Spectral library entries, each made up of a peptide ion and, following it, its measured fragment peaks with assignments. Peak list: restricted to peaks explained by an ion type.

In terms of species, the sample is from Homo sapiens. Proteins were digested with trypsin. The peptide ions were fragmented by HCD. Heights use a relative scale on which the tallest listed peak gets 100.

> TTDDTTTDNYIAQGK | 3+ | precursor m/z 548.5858
> 129.103:15 <y1-H2O>
> 130.087:24 <y1-NH3>
> 136.076:62 <imm Y>
> 147.113:5 <y1>
> 175.108:20 <a2>
> 185.093:14 <b2-H2O>
> 185.129:4 <int IA>
> 186.124:10 <y2-H2O>
> 199.072:5 <int TD-H2O>
> 200.104:8 <int AQ>
> 203.103:19 <b2>
> 204.135:48 <y2>
> 217.083:11 <int TD>
> 230.078:6 <int DN>
> 249.160:5 <int YI-CO>
> 257.125:5 <int AQG>
> 277.155:4 <int YI>
> 300.121:11 <b3-H2O>
> 313.188:3 <int IAQ>
> 314.099:10 <int TDD-H2O>
> 314.183:18 <y3-H2O>
> 315.166:24 <y3-NH3>
> 318.130:3 <b3>
> 332.110:11 <int TDD>
> 332.194:16 <y3>
> 386.205:5 <y4-NH3>
> 403.231:100 <y4>
> 415.149:9 <b4-H2O>
> 433.157:9 <b4>
> 494.189:3 <int TDNY>
> 516.316:67 <y5>
> 534.206:9 <b5>
> 617.241:4 <b6-H2O>
> 679.378:19 <y6>
> 776.401:4 <y7-NH3>
> 793.427:7 <y7>
> 891.427:6 <y8-NH3>
Probability correct: 99%

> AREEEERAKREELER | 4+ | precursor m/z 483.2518
> 175.119:16 <y1>
> 200.139:10 <int AK>
> 211.119:5 <b2-NH3>
> 396.227:10 <y9³⁺>
> 417.244:8 <y3>
> 419.224:5 <b10³⁺>
> 439.241:100 <y10³⁺>
> 450.716:4 <b7²⁺>
> 458.233:3 <a4>
> 462.238:5 <b11³⁺>
> 478.748:4 <prec-H2O⁴⁺>
> 478.993:57 <prec-NH3⁴⁺>
> 479.243:57 <prec-NH3⁴⁺+i>
> 480.266:3 <y7²⁺>
> 486.229:12 <b4>
> 505.249:7 <b12³⁺>
> 515.785:9 <y8²⁺>
> 525.269:9 <y12³⁺>
> 546.290:4 <y4>
> 568.283:18 <y13³⁺>
> 585.959:17 <b14³⁺>
> 587.279:10 <a5>
> 615.272:47 <b5>
> 675.329:7 <y5>
> 744.312:3 <b6>
Probability correct: 99%

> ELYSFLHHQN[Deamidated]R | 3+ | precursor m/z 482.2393
> 102.056:6 <a1>
> 110.072:24 <imm H>
> 120.082:19 <imm F>
> 136.076:100 <imm Y>
> 175.120:18 <y1>
> 207.114:10 <int SF-CO>
> 215.140:35 <a2>
> 223.109:8 <int YS-CO>
> 223.157:3 <int LH-CO>
> 225.125:5 <b2-H2O>
> 233.093:3 <int YS-H2O>
> 235.109:8 <int SF>
> 243.135:5 <b2>
> 251.104:5 <int YS>
> 251.152:6 <int LH>
> 278.137:6 <y4²⁺>
> 290.148:4 <y2>
> 346.666:29 <y5²⁺>
> 380.162:7 <int YSF-H2O>
> 398.174:3 <int YSF>
> 403.209:15 <y6²⁺>
> 418.206:11 <y3>
> 476.744:21 <y7²⁺>
> 485.253:4 <int SFLH>
> 511.255:4 <y8-H2O²⁺>
> 520.260:51 <y8²⁺>
> 555.266:39 <y4>
> 592.787:6 <y9-H2O²⁺>
> 601.792:28 <y9²⁺>
> 692.326:26 <y5>
> 805.411:9 <y6>
> 952.483:3 <y7>
Probability correct: 95%

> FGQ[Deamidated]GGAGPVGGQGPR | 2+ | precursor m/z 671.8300
> 120.081:29 <imm F>
> 175.118:9 <y1>
> 177.101:7 <a2>
> 187.072:11 <int GQ[Deamidated]>
> 205.097:26 <b2>
> 244.092:10 <int GQ[Deamidated]G>
> 272.171:6 <y2>
> 329.192:12 <y3>
> 334.138:7 <b3>
> 384.213:6 <y8²⁺>
> 391.159:3 <b4>
> 412.720:7 <y9²⁺>
> 501.210:11 <b6-H2O>
> 505.259:6 <y12²⁺>
> 514.269:9 <y5>
> 558.228:9 <b7-H2O>
> 571.295:54 <y6>
> 598.295:6 <y14²⁺>
> 598.793:7 <y14²⁺+i>
> 662.821:23 <prec-H2O²⁺>
> 767.416:66 <y8>
> 824.438:100 <y9>
> 895.476:30 <y10>
> 952.495:23 <y11>
> 1009.520:40 <y12>
> 1195.560:6 <y14>
Probability correct: 99%

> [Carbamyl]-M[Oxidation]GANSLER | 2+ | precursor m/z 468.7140
> 102.055:6 <imm E>
> 163.054:19 <a1>
> 175.119:54 <y1>
> 191.049:65 <b1>
> 248.070:18 <b2>
> 304.161:35 <y2>
> 417.246:24 <y3>
> 436.715:9 <prec-CH4SO²⁺>
> 503.155:6 <b5-NH3>
> 504.278:50 <y4>
> 600.310:8 <y5-H2O>
> 601.294:51 <y5-NH3>
> 618.321:100 <y5>
> 689.358:9 <y6>
> 746.379:90 <y7>
Probability correct: 99%